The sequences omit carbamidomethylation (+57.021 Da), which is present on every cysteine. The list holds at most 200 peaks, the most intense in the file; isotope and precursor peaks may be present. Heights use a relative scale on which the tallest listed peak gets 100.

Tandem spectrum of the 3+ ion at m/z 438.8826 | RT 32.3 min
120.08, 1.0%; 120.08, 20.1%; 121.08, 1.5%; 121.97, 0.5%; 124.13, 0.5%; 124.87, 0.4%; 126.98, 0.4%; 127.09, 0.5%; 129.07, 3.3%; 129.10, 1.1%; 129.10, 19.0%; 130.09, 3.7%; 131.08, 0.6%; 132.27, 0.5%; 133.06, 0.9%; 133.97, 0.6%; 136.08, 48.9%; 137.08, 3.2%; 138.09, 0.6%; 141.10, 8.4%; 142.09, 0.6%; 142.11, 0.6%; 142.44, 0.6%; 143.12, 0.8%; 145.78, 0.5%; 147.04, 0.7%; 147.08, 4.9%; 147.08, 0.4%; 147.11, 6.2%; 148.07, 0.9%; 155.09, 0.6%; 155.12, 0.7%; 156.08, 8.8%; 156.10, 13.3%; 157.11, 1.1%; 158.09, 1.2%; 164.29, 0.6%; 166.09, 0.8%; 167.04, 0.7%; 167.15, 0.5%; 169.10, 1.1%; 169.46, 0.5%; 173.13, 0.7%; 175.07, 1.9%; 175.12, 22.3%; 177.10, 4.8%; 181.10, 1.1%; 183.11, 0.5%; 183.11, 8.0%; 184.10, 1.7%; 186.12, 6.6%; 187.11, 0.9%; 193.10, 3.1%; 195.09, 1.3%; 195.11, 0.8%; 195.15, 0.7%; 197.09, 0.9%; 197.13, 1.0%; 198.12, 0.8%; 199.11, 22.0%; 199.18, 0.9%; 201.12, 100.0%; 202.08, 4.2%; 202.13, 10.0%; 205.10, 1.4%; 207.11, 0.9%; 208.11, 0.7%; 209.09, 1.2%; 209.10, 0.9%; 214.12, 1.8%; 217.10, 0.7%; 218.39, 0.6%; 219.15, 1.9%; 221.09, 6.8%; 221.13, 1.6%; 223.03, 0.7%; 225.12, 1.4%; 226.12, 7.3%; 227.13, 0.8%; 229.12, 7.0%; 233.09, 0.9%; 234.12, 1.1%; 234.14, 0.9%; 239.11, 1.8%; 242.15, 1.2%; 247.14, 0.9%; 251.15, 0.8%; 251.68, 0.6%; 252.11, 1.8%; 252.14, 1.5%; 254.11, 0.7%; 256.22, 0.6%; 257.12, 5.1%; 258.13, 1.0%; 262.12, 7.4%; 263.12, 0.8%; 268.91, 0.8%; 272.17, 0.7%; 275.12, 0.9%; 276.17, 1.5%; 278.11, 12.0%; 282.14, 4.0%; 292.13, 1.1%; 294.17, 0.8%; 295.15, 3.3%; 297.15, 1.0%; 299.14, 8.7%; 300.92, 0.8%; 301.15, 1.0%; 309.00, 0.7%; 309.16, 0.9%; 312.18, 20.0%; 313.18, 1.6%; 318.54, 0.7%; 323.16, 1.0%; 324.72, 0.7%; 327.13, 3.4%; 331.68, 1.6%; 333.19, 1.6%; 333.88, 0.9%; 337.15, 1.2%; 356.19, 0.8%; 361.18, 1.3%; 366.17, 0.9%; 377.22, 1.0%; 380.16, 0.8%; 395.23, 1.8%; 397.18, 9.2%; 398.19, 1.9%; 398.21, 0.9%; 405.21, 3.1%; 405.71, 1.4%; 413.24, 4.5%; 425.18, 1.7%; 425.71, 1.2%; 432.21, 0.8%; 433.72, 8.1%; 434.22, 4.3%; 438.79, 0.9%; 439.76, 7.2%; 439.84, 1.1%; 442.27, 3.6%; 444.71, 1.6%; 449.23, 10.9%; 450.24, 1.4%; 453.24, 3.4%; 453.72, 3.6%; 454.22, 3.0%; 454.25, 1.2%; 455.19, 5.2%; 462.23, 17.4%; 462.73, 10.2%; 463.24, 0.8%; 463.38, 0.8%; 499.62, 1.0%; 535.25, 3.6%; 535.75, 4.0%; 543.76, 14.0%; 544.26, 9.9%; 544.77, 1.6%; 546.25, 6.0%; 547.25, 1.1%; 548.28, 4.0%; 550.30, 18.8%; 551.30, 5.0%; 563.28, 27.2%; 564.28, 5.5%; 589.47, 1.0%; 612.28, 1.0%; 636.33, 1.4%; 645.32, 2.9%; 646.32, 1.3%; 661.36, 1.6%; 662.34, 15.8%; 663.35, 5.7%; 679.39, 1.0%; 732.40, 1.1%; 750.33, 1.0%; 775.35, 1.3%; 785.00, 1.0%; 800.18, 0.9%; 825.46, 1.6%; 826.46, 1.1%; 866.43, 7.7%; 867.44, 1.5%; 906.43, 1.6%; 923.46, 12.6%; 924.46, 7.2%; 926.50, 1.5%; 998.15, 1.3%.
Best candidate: DIYGGFVNHHR (0.99)
PTMs: none
Chemical formula: C59H83N19O16
Error: -0.4 ppm
Backbone bonds with an ion: 9 of 10
Protein: Chitin synthase 1 (CHS1, P08004)
Location: 91-101
Organism: Saccharomyces cerevisiae
Precursor neutral mass: 1313.626 Da
Stretches of unproven order: D1-I2
Fragment matches: 120.08 -> imm F, 121.08 -> imm F 13C, 136.08 -> imm Y, 137.08 -> imm Y 13C, 157.11 -> y1-H2O, 158.09 -> y1-NH3, 175.12 -> y1, 177.10 -> int. GF-CO, 186.12 -> int. VN-CO, 193.10 -> int. YG-CO, 201.12 -> a2, 202.13 -> a2 13C, 205.10 -> int. GF, 214.12 -> int. VN, 219.15 -> int. FV-CO, 221.09 -> int. YG, 225.12 -> y3++, 229.12 -> b2, 247.14 -> int. FV, 252.11 -> int. NH, 262.12 -> int. GGF, 263.12 -> int. GGF 13C, 275.12 -> int. HH, 278.11 -> int. YGG, 282.14 -> y4++, 294.17 -> y2-H2O, 295.15 -> y2-NH3, 312.18 -> y2, 313.18 -> y2 13C, 323.16 -> y5-NH3++, 331.68 -> y5++, 361.18 -> int. FVN, 405.21 -> y6++, 405.71 -> y6++ 13C, 425.18 -> int. YGGF, 432.21 -> y3-NH3, 433.72 -> y7++, 434.22 -> y7++ 13C, 449.23 -> y3, 450.24 -> y3 13C, 453.72 -> y8-NH3++, 454.22 -> y8-NH3++ 13C, 462.23 -> y8++, 462.73 -> y8++ 13C, 463.24 -> y8++ 13C2, 535.25 -> y9-NH3++, 535.75 -> y9-NH3++ 13C, 543.76 -> y9++, 544.26 -> y9++ 13C, 544.77 -> y9++ 13C2, 546.25 -> y4-NH3, 547.25 -> y4-NH3 13C, 563.28 -> y4, 564.28 -> y4 13C, 645.32 -> y5-NH3, 646.32 -> y5-NH3 13C, 662.34 -> y5, 663.35 -> y5 13C, 866.43 -> y7, 867.44 -> y7 13C, 906.43 -> y8-NH3, 923.46 -> y8, 924.46 -> y8 13C

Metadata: Taxonomy: Saccharomyces cerevisiae. Conditions of this sample: strain: BY4742 derivative; material: purified oligosaccharyltransferase complex; genotype: OST3 complex only (ost6 deletion, OST3 overexpression, OST4-1D4 tag); extract: tryptic peptides, EndoH deglycosylated. Enzymatic digestion was performed using trypsin. Mass spectrometer Q Exactive, fragmentation HCD.